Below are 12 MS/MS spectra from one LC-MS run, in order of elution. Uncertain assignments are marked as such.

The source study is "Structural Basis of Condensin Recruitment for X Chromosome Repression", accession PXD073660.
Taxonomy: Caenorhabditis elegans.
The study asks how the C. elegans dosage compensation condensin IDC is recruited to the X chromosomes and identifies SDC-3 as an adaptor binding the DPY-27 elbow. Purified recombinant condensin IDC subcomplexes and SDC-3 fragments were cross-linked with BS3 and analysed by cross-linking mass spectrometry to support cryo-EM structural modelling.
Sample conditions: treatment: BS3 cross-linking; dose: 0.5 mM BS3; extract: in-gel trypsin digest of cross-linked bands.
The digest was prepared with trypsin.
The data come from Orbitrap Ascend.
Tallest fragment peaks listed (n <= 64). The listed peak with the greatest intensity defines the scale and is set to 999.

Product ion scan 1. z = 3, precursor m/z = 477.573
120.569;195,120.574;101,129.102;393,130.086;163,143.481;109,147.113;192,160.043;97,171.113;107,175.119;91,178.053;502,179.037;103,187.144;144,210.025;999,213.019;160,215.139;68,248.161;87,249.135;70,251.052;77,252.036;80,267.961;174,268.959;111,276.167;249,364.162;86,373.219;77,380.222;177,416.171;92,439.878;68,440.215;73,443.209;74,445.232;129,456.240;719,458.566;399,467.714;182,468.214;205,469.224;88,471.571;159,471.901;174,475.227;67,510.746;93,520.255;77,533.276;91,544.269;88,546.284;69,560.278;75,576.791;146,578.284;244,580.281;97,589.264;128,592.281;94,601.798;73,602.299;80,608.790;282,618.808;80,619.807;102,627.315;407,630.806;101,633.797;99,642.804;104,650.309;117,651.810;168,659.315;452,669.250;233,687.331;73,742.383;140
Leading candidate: LTENRH(cam)EM(ox)VTK
ID confidence: tentative
Competing matches: LTENRHE(cam)M(ox)VTK, speculative
The doubt is over which residue is modified.
Fragment ions, assuming the first:
120.569;195 "n/a",120.574;101 "n/a",129.102;393 "y1-H2O",130.086;163 "y1-NH3",143.481;109 "n/a",147.113;192 "y1",160.043;97 "n/a",171.113;107 "n/a",175.119;91 "n/a",178.053;502 "n/a",179.037;103 "n/a",187.144;144 "a2",210.025;999 "n/a",213.019;160 "n/a",215.139;68 "b2",248.161;87 "y2",249.135;70 "n/a",251.052;77 "n/a",252.036;80 "n/a",267.961;174 "n/a",268.959;111 "n/a",276.167;249 "n/a",364.162;86 "n/a",373.219;77 "n/a",380.222;177 "n/a",416.171;92 "n/a",439.878;68 "y10^3+",440.215;73 "b4-H2O",443.209;74 "n/a",445.232;129 "n/a",456.240;719 "parent-CH4SO^3+",458.566;399 "n/a",467.714;182 "n/a",468.214;205 "n/a",469.224;88 "b7^2+",471.571;159 "parent-H2O^3+",471.901;174 "parent-NH3^3+",475.227;67 "n/a",510.746;93 "n/a",520.255;77 "n/a",533.276;91 "n/a",544.269;88 "y8^2+",546.284;69 "n/a",560.278;75 "n/a",576.791;146 "y9-CH4SO^2+",578.284;244 "n/a",580.281;97 "n/a",589.264;128 "n/a",592.281;94 "b9^2+",601.798;73 "n/a",602.299;80 "n/a",608.790;282 "y9^2+",618.808;80 "n/a",619.807;102 "n/a",627.315;407 "y10-CH4SO^2+",630.806;101 "n/a",633.797;99 "b10-H2O^2+",642.804;104 "b10^2+",650.309;117 "y10-H2O^2+",651.810;168 "n/a",659.315;452 "y10^2+",669.250;233 "n/a",687.331;73 "n/a",742.383;140 "n/a"

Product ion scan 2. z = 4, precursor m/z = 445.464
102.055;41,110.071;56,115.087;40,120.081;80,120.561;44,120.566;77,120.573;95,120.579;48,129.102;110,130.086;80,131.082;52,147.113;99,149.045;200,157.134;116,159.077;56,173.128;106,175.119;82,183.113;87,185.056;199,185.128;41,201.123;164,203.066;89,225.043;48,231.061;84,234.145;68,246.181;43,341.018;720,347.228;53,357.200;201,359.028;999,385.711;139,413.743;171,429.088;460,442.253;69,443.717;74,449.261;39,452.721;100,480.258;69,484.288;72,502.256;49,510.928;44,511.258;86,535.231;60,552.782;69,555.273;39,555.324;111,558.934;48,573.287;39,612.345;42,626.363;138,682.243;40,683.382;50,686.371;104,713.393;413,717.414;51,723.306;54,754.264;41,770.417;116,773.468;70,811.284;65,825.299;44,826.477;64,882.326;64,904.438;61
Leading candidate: DDQH(cam)EEAALSAAHLSK
ID confidence: tentative
Competing matches: DDQHE(cam)EAALSAAHLSK, speculative; (cam)-DDQHEEAALSAAHLSK, speculative
The doubt is over which residue is modified.
Fragment ions, assuming the first:
102.055;41 "immonium E",110.071;56 "immonium H",115.087;40 "n/a",120.081;80 "n/a",120.561;44 "n/a",120.566;77 "n/a",120.573;95 "n/a",120.579;48 "n/a",129.102;110 "y1-H2O",130.086;80 "y1-NH3",131.082;52 "n/a",147.113;99 "y1",149.045;200 "n/a",157.134;116 "n/a",159.077;56 "n/a",173.128;106 "n/a",175.119;82 "n/a",183.113;87 "n/a",185.056;199 "n/a",185.128;41 "n/a",201.123;164 "n/a",203.066;89 "a2",225.043;48 "n/a",231.061;84 "b2",234.145;68 "y2",246.181;43 "n/a",341.018;720 "n/a",347.228;53 "y3",357.200;201 "y7^2+",359.028;999 "n/a",385.711;139 "n/a",413.743;171 "y8^2+",429.088;460 "n/a",442.253;69 "n/a",443.717;74 "n/a",449.261;39 "y9^2+",452.721;100 "n/a",480.258;69 "n/a",484.288;72 "y4",502.256;49 "n/a",510.928;44 "n/a",511.258;86 "n/a",535.231;60 "n/a",552.782;69 "n/a",555.273;39 "y15^3+",555.324;111 "y5",558.934;48 "n/a",573.287;39 "n/a",612.345;42 "n/a",626.363;138 "y6",682.243;40 "b5",683.382;50 "n/a",686.371;104 "n/a",713.393;413 "y7",717.414;51 "n/a",723.306;54 "n/a",754.264;41 "n/a",770.417;116 "n/a",773.468;70 "n/a",811.284;65 "b6",825.299;44 "n/a",826.477;64 "y8",882.326;64 "b7",904.438;61 "n/a"

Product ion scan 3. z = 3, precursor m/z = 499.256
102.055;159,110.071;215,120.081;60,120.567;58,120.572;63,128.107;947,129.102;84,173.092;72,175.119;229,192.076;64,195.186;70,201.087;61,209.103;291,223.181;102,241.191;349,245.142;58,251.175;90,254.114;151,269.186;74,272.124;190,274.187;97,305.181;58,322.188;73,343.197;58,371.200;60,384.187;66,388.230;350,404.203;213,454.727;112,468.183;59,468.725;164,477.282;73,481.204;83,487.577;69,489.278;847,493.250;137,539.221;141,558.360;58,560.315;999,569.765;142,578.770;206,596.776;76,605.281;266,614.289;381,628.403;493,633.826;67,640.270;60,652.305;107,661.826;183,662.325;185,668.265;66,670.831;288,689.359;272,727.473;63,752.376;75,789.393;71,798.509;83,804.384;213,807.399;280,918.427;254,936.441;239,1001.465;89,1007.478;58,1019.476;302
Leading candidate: (ac)-LLAHTNDEATNVR
ID confidence: fair
Fragment ions:
102.055;159 "immonium E",110.071;215 "immonium H",120.081;60 "n/a",120.567;58 "n/a",120.572;63 "n/a",128.107;947 "a1",129.102;84 "n/a",173.092;72 "int. AT",175.119;229 "y1",192.076;64 "n/a",195.186;70 "n/a",201.087;61 "int. EA",209.103;291 "int. AH",223.181;102 "n/a",241.191;349 "a2",245.142;58 "y4^2+",251.175;90 "b2-H2O",254.114;151 "n/a",269.186;74 "b2",272.124;190 "n/a",274.187;97 "y2",305.181;58 "n/a",322.188;73 "int. LAH",343.197;58 "n/a",371.200;60 "y3-NH3",384.187;66 "n/a",388.230;350 "y3",404.203;213 "b7^2+",454.727;112 "n/a",468.183;59 "int. HTND",468.725;164 "b8^2+",477.282;73 "b4",481.204;83 "n/a",487.577;69 "n/a",489.278;847 "y4",493.250;137 "parent-H2O^3+",539.221;141 "n/a",558.360;58 "n/a",560.315;999 "y5",569.765;142 "y10-H2O^2+",578.770;206 "y10^2+",596.776;76 "n/a",605.281;266 "y11-H2O^2+",614.289;381 "y11^2+",628.403;493 "n/a",633.826;67 "n/a",640.270;60 "n/a",652.305;107 "n/a",661.826;183 "y12-H2O^2+",662.325;185 "y12-H2O^2+ isotope",668.265;66 "n/a",670.831;288 "y12^2+",689.359;272 "y6",727.473;63 "n/a",752.376;75 "n/a",789.393;71 "b7-H2O",798.509;83 "n/a",804.384;213 "y7",807.399;280 "b7",918.427;254 "y8",936.441;239 "b8",1001.465;89 "y9-H2O",1007.478;58 "b9",1019.476;302 "y9"

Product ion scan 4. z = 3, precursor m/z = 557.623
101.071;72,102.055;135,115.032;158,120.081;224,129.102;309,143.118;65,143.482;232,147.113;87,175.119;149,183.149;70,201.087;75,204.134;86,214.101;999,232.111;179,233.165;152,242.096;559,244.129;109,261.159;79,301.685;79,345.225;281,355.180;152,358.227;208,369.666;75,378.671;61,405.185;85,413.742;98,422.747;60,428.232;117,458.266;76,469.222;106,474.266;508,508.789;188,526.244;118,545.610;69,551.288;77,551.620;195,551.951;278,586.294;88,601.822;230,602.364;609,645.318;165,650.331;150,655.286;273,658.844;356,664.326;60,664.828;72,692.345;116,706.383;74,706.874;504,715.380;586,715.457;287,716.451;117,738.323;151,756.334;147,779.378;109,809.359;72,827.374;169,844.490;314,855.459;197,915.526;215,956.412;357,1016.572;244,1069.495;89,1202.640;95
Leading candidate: not identified

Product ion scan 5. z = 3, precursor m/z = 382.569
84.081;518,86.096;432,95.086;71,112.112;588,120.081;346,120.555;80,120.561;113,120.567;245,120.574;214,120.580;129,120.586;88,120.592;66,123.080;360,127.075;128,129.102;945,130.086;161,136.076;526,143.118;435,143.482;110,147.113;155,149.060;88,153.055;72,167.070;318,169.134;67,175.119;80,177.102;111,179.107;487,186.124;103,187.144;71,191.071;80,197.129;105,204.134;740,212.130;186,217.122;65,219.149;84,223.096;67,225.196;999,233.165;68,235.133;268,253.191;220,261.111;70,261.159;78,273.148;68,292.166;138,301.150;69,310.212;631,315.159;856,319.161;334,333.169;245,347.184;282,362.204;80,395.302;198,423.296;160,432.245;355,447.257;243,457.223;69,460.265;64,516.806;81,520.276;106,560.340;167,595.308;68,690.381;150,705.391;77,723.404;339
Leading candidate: (+26)-LLGIYKIDGK
ID confidence: good
Fragment ions:
84.081;518 "immonium K-NH3",86.096;432 "immonium L/I",95.086;71 "n/a",112.112;588 "a1",120.081;346 "n/a",120.555;80 "n/a",120.561;113 "n/a",120.567;245 "n/a",120.574;214 "n/a",120.580;129 "n/a",120.586;88 "n/a",120.592;66 "n/a",123.080;360 "n/a",127.075;128 "n/a",129.102;945 "y1-H2O",130.086;161 "y1-NH3",136.076;526 "immonium Y",143.118;435 "n/a",143.482;110 "n/a",147.113;155 "y1",149.060;88 "n/a",153.055;72 "n/a",167.070;318 "n/a",169.134;67 "n/a",175.119;80 "n/a",177.102;111 "n/a",179.107;487 "n/a",186.124;103 "y2-H2O",187.144;71 "n/a",191.071;80 "n/a",197.129;105 "n/a",204.134;740 "y2",212.130;186 "n/a",217.122;65 "n/a",219.149;84 "n/a",223.096;67 "n/a",225.196;999 "a2",233.165;68 "n/a",235.133;268 "n/a",253.191;220 "b2",261.111;70 "n/a",261.159;78 "n/a",273.148;68 "n/a",292.166;138 "int. YK",301.150;69 "y3-H2O",310.212;631 "b3",315.159;856 "n/a",319.161;334 "y3",333.169;245 "n/a",347.184;282 "n/a",362.204;80 "y6^2+",395.302;198 "a4",423.296;160 "b4",432.245;355 "y4",447.257;243 "y8^2+",457.223;69 "n/a",460.265;64 "n/a",516.806;81 "n/a",520.276;106 "int. YKID",560.340;167 "y5",595.308;68 "n/a",690.381;150 "n/a",705.391;77 "y6-H2O",723.404;339 "y6"

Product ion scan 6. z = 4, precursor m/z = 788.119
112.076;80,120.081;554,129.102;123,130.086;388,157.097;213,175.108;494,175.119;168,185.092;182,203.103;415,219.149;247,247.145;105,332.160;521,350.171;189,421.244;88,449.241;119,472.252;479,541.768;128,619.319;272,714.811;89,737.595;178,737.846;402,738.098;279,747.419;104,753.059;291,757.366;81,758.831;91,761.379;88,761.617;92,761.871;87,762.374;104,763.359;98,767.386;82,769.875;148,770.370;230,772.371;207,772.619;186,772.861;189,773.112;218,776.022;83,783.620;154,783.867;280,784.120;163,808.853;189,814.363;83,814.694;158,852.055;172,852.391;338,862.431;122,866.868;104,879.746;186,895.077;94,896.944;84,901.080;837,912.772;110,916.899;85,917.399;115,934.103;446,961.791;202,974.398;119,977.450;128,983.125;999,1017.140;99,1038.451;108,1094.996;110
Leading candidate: none found

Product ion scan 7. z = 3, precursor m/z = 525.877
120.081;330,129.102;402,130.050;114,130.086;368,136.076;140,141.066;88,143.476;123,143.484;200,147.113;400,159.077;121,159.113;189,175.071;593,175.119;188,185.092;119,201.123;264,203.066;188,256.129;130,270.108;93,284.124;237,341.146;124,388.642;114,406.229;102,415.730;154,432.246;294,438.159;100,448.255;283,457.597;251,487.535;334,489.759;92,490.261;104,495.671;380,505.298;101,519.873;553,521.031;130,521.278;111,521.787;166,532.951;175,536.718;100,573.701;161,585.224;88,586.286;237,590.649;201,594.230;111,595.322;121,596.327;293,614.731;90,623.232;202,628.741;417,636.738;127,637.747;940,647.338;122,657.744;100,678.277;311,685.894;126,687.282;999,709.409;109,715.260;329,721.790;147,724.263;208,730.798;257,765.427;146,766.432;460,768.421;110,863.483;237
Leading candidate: DSVSDYVADYFEK with a calcium ion in place of two protons (+37.947 Da) (unlocalised)
ID confidence: good
Fragment ions:
120.081;330 "immonium F",129.102;402 "y1-H2O",130.050;114 "n/a",130.086;368 "y1-NH3",136.076;140 "immonium Y",141.066;88 "n/a",143.476;123 "n/a",143.484;200 "n/a",147.113;400 "y1",159.077;121 "n/a",159.113;189 "n/a",175.071;593 "a2",175.119;188 "n/a",185.092;119 "n/a",201.123;264 "n/a",203.066;188 "b2",256.129;130 "n/a",270.108;93 "n/a",284.124;237 "b3-H2O",341.146;124 "n/a",388.642;114 "n/a",406.229;102 "n/a",415.730;154 "n/a",432.246;294 "n/a",438.159;100 "n/a",448.255;283 "n/a",457.597;251 "n/a",487.535;334 "y12^3+",489.759;92 "n/a",490.261;104 "n/a",495.671;380 "n/a",505.298;101 "n/a",519.873;553 "parent-H2O^3+",521.031;130 "n/a",521.278;111 "n/a",521.787;166 "n/a",532.951;175 "n/a",536.718;100 "n/a",573.701;161 "n/a",585.224;88 "y9-H2O^2+",586.286;237 "y4",590.649;201 "n/a",594.230;111 "y9^2+",595.322;121 "n/a",596.327;293 "n/a",614.731;90 "n/a",623.232;202 "n/a",628.741;417 "y10-H2O^2+",636.738;127 "n/a",637.747;940 "y10^2+",647.338;122 "n/a",657.744;100 "n/a",678.277;311 "y11-H2O^2+",685.894;126 "n/a",687.282;999 "y11^2+",709.409;109 "n/a",715.260;329 "n/a",721.790;147 "y12-H2O^2+",724.263;208 "n/a",730.798;257 "y12^2+",765.427;146 "n/a",766.432;460 "n/a",768.421;110 "n/a",863.483;237 "n/a"

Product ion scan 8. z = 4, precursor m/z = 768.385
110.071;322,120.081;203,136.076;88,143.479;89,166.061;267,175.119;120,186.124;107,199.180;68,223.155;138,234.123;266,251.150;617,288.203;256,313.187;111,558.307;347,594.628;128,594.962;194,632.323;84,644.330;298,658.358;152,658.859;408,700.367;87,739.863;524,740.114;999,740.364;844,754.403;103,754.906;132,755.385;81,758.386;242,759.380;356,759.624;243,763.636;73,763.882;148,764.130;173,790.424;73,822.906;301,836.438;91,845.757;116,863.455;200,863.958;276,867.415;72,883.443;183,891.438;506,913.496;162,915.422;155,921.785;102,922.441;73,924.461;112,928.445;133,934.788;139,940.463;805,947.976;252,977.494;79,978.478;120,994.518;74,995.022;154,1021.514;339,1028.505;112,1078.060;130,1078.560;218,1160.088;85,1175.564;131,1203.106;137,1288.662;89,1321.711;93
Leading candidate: IHGDLESYIFLHELDGDKHRYNELR via the M+1 peak
ID confidence: firm
Fragment ions:
110.071;322 "immonium H",120.081;203 "immonium F",136.076;88 "immonium Y",143.479;89 "n/a",166.061;267 "n/a",175.119;120 "y1",186.124;107 "n/a",199.180;68 "n/a",223.155;138 "a2",234.123;266 "n/a",251.150;617 "b2",288.203;256 "y2",313.187;111 "n/a",558.307;347 "y8^2+",594.628;128 "y14^3+",594.962;194 "b15^3+",632.323;84 "y15^3+",644.330;298 "y10^2+",658.358;152 "n/a",658.859;408 "n/a",700.367;87 "n/a",739.863;524 "y24^4+",740.114;999 "y24^4+ isotope",740.364;844 "y24^4+ 2nd isotope",754.403;103 "n/a",754.906;132 "n/a",755.385;81 "n/a",758.386;242 "y12^2+",759.380;356 "n/a",759.624;243 "n/a",763.636;73 "parent-H2O^4+",763.882;148 "parent-NH3^4+",764.130;173 "parent-NH3^4+ isotope",790.424;73 "n/a",822.906;301 "y13^2+",836.438;91 "n/a",845.757;116 "n/a",863.455;200 "n/a",863.958;276 "n/a",867.415;72 "n/a",883.443;183 "n/a",891.438;506 "y14^2+",913.496;162 "n/a",915.422;155 "b8",921.785;102 "n/a",922.441;73 "n/a",924.461;112 "n/a",928.445;133 "n/a",934.788;139 "n/a",940.463;805 "y23^3+",947.976;252 "y15^2+",977.494;79 "n/a",978.478;120 "n/a",994.518;74 "n/a",995.022;154 "n/a",1021.514;339 "y16^2+",1028.505;112 "b9",1078.060;130 "y17^2+",1078.560;218 "y17^2+ isotope",1160.088;85 "n/a",1175.564;131 "b10",1203.106;137 "y19^2+",1288.662;89 "b11",1321.711;93 "n/a"

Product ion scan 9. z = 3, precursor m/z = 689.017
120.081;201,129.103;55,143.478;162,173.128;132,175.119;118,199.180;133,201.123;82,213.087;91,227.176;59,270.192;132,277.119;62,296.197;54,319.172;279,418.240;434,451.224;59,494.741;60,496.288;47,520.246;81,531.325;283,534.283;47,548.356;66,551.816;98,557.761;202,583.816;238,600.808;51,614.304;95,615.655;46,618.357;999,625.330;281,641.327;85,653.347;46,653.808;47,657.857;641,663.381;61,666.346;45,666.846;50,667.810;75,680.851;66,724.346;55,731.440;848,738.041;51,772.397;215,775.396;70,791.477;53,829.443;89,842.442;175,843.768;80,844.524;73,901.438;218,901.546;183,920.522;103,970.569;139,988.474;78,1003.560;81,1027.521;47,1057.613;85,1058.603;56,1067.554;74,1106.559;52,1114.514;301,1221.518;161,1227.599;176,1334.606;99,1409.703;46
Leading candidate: no peptide assigned

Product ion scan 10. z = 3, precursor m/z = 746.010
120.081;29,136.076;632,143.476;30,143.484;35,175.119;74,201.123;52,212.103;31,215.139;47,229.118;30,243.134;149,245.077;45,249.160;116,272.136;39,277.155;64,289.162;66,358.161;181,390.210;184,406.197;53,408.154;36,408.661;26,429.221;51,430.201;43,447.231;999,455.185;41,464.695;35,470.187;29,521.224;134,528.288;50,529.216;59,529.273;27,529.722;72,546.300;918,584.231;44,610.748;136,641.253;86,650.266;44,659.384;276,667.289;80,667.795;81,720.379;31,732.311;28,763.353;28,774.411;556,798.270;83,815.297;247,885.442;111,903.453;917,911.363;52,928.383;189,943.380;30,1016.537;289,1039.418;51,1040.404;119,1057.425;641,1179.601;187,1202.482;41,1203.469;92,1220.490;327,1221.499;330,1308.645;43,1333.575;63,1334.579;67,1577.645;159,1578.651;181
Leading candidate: unassigned

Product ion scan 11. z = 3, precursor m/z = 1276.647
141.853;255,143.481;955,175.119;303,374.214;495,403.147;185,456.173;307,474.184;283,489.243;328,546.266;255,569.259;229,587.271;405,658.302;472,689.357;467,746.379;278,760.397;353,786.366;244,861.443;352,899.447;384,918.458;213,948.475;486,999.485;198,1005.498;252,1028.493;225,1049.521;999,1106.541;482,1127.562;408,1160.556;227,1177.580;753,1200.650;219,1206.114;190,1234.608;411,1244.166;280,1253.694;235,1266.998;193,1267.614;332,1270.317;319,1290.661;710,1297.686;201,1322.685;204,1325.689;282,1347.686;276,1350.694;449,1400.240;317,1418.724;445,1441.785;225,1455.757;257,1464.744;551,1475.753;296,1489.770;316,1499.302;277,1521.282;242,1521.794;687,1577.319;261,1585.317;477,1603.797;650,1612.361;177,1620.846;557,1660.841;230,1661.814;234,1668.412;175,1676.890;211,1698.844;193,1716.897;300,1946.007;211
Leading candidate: SEADALAQLEVGEDVK(cm)GIDIINAQLQTSTASIDAQR
ID confidence: fair
Fragment ions:
141.853;255 "n/a",143.481;955 "n/a",175.119;303 "y1",374.214;495 "y3",403.147;185 "b4",456.173;307 "b5-H2O",474.184;283 "b5",489.243;328 "y4",546.266;255 "n/a",569.259;229 "b6-H2O",587.271;405 "b6",658.302;472 "b7",689.357;467 "y6",746.379;278 "n/a",760.397;353 "y7",786.366;244 "b8",861.443;352 "y8",899.447;384 "b9",918.458;213 "n/a",948.475;486 "y9",999.485;198 "n/a",1005.498;252 "n/a",1028.493;225 "b10",1049.521;999 "y10",1106.541;482 "n/a",1127.562;408 "b11",1160.556;227 "y11-NH3",1177.580;753 "y11",1200.650;219 "y22^2+",1206.114;190 "n/a",1234.608;411 "n/a",1244.166;280 "n/a",1253.694;235 "n/a",1266.998;193 "n/a",1267.614;332 "n/a",1270.317;319 "n/a",1290.661;710 "y12",1297.686;201 "n/a",1322.685;204 "y24^2+",1325.689;282 "n/a",1347.686;276 "n/a",1350.694;449 "n/a",1400.240;317 "n/a",1418.724;445 "y13",1441.785;225 "n/a",1455.757;257 "n/a",1464.744;551 "n/a",1475.753;296 "b28-NH3^2+",1489.770;316 "y14",1499.302;277 "n/a",1521.282;242 "n/a",1521.794;687 "y28^2+",1577.319;261 "y29-NH3^2+",1585.317;477 "n/a",1603.797;650 "y15",1612.361;177 "n/a",1620.846;557 "n/a",1660.841;230 "n/a",1661.814;234 "b32-NH3^2+",1668.412;175 "n/a",1676.890;211 "n/a",1698.844;193 "n/a",1716.897;300 "y16",1946.007;211 "n/a"

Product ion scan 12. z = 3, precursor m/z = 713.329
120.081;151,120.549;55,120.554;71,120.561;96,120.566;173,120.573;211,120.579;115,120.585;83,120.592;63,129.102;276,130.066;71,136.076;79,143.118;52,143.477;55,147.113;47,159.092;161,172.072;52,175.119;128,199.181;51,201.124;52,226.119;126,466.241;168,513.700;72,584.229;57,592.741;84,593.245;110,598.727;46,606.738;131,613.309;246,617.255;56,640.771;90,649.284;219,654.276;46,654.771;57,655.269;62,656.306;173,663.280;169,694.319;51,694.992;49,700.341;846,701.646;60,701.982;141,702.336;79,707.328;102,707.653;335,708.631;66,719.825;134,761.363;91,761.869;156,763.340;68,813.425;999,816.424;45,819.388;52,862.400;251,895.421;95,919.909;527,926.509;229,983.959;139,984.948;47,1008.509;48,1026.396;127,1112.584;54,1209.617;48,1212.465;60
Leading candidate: unassigned